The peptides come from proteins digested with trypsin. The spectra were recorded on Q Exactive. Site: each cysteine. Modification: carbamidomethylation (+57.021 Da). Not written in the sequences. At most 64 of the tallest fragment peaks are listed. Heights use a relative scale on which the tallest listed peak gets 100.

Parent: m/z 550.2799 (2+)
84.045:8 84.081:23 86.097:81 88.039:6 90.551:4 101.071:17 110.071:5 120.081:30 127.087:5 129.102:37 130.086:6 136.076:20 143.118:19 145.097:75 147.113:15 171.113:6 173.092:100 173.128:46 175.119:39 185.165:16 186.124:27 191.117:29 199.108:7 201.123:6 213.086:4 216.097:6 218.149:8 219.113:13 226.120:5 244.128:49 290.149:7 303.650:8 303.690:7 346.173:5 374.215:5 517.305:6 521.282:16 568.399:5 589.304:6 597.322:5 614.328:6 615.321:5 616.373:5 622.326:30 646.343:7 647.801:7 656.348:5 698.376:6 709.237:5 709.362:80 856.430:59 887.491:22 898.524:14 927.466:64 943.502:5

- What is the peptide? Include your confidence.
  TAAFSTFAQR
Estimated confidence: 99%

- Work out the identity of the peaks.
  m/z 84.045: imm Q-NH3
m/z 101.071: imm Q
m/z 120.081: imm F
m/z 145.097: a2
m/z 173.092: b2
m/z 175.119: y1
m/z 191.117: internal AF-CO
m/z 219.113: internal AF
m/z 226.120: b3-H2O
m/z 244.128: b3
m/z 290.149: internal AAF
m/z 374.215: y3
m/z 521.282: y4
m/z 622.326: y5
m/z 709.362: y6
m/z 856.430: y7
m/z 927.466: y8

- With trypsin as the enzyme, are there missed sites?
  Zero.

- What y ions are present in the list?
  y1, y3, y4, y5, y6, y7 and y8.

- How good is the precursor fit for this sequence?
  The expected m/z is 550.2802, making the error -0.5 ppm.